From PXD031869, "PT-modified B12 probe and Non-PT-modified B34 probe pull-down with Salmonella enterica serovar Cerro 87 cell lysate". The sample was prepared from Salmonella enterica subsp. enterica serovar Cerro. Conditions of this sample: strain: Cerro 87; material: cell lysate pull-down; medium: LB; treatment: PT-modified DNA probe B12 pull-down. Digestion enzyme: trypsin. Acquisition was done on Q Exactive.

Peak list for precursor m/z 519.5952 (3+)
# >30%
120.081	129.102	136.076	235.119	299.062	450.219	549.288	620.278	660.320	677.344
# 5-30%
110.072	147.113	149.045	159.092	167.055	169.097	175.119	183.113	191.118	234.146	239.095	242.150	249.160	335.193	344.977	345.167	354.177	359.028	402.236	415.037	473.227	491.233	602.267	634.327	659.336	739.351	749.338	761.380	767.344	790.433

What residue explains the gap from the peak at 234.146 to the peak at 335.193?
They sit 101.047 apart, and that matches threonine (T) (residue mass 101.048).

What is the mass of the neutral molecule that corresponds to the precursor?
1555.764 Da [(m/z − 1.00728) × 3].

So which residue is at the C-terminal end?
Lysine (K)

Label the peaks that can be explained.
y1 +K (147.113), y2 +S (234.146), y3 +T (335.193), y4 +D (450.219), y5 +V (549.288), y6 +Q (677.344), y7 +L (790.433), b2 +HP (235.119), b4 +QQ (491.233), b5 +E (620.278), b6 +F (767.344), y1-H2O (129.102), y3-H2O++ (159.092), y6-H2O (659.336), y6-NH3 (660.320), b3-H2O (345.167), b4-H2O (473.227), b5-H2O (602.267), b6-H2O (749.338), a6 (739.351), int(LQ) (242.150), int(PQQ) (354.177), immonium H (110.072), immonium F (120.081)

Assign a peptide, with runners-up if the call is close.
HPQQEFLQVDTSK (99%)

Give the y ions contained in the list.
y1, y2, y3, y4, y5, y6 and y7.